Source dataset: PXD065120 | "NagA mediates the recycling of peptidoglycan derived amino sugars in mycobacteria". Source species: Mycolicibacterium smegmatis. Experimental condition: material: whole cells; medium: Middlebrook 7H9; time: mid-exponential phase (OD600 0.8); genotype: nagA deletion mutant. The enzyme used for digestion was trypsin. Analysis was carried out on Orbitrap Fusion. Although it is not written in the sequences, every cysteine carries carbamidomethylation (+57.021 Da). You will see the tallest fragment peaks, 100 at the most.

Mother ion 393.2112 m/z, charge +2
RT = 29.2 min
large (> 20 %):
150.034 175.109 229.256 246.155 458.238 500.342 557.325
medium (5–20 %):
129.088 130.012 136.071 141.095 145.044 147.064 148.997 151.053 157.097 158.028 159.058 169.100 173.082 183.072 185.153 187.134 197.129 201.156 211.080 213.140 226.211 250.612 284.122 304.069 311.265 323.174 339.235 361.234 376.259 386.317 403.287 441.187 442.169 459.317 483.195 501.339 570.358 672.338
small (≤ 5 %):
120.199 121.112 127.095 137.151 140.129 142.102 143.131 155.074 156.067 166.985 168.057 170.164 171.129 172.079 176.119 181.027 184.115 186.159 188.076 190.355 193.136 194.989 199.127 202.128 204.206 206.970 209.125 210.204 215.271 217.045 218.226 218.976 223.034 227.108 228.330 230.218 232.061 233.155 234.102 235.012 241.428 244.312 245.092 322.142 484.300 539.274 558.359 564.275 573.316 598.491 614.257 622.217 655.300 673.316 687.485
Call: IDVPDAR
Probability: 99%
Modified residues: none | Calculated mass: 784.4079 Da | Explained intensity: 19% | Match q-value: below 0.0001 | Protein match: GTPase Obg (obg, A0R149) | Position in protein: 294-300 | Taxon: Mycolicibacterium smegmatis
Peaks accounted for:
mz,ion
246.155,y2
458.238,y4
539.274,y5-H2O
557.325,y5
655.300,y6-NH3
672.338,y6